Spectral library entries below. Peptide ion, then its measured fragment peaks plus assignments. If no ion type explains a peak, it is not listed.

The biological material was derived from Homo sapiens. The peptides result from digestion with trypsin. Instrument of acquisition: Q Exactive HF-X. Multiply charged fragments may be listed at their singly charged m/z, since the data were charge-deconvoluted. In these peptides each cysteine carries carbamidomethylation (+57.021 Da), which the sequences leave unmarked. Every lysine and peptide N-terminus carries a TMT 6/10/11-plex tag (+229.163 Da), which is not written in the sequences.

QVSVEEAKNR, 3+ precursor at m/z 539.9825
[
102.055: 16 [Imm-E]
112.087: 13 [Imm-R-NH3]
158.092: 12 [y1-NH3+]
175.119: 65 [y1+]
230.170: 100 [intact tag]
330.233: 12 [a1+]
358.229: 39 [b1+]
457.297: 24 [b2+]
526.320: 18 [b3-H2O+]
544.329: 39 [b3+]
643.397: 21 [b4+]
717.457: 46 [y4+]
772.440: 25 [b5+]
846.500: 44 [y5+]
901.482: 14 [b6+]
1161.642: 19 [y8+]
]
Reliability: 99%